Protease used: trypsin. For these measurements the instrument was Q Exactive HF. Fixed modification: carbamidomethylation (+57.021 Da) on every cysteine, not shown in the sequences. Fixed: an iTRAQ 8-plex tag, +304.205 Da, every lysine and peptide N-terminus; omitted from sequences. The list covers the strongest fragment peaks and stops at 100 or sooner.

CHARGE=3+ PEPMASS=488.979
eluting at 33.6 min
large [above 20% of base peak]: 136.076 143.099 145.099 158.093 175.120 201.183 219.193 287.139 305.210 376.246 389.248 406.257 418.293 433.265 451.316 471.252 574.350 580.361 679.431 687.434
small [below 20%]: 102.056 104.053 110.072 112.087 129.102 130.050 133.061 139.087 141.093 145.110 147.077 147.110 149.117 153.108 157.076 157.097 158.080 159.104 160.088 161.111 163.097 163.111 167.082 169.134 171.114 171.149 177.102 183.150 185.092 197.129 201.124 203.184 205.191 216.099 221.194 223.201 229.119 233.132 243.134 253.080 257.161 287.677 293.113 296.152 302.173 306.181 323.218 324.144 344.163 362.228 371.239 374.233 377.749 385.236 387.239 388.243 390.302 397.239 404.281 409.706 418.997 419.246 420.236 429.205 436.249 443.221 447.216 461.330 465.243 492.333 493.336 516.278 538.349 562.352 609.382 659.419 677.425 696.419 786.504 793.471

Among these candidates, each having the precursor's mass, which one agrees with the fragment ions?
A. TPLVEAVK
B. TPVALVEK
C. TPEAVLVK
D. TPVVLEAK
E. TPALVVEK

E, peptide TPALVVEK.

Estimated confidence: near certain
Peaks accounted for:
immonium E: 102.056
whole tag: 305.210
b1: 406.257
y1: 451.316
y2-H2O: 562.352
b3: 574.350
y2: 580.361
y3: 679.431
b4: 687.434
b5: 786.504